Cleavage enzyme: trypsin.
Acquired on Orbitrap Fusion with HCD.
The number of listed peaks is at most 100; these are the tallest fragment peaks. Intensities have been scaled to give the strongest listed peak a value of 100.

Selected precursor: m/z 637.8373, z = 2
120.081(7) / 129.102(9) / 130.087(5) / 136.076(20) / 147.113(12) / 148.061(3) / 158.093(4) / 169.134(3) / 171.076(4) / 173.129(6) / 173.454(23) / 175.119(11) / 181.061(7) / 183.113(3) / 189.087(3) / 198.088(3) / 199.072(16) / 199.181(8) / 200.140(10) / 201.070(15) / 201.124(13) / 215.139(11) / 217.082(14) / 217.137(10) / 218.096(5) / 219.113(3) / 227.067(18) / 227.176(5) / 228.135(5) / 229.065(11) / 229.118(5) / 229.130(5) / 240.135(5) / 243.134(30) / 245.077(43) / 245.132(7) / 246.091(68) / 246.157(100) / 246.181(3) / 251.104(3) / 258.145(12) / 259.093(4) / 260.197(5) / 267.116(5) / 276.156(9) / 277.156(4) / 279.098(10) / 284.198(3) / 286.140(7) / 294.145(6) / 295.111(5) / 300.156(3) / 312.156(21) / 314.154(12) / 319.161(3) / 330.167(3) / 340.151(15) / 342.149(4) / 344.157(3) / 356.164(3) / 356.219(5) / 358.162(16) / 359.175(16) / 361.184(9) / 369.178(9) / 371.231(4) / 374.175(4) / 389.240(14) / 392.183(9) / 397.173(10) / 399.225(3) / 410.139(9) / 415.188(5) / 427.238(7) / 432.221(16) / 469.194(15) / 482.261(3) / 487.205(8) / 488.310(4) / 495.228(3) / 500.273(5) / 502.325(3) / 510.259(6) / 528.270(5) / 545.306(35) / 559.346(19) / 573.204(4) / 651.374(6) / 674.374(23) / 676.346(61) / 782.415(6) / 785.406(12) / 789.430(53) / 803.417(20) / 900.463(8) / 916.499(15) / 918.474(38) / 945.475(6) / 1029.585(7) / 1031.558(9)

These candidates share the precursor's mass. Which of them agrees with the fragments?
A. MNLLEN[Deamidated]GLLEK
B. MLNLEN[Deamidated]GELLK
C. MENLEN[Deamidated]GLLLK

Best fit: A
b and y ions that find a matching peak: 11 for A, 9 for B and 2 for C.

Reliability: 0.99
What each peak is:
y1-H2O	129.102
y1-NH3	130.087
y1	147.113
a2	218.096
b2-NH3	229.065
b2	246.091
y2-H2O	258.145
y2	276.156
GLL internal	284.198
N[Deamidated]GL internal	286.140
LEN[Deamidated]-H2O internal	340.151
b3-NH3	342.149
LLE internal	356.219
LEN[Deamidated] internal	358.162
b3	359.175
y3-H2O	371.231
y3	389.240
N[Deamidated]GLL internal	399.225
y4	502.325
y5	559.346
y6	674.374
y7-H2O	785.406
y7	803.417
y8	916.499
y9	1029.585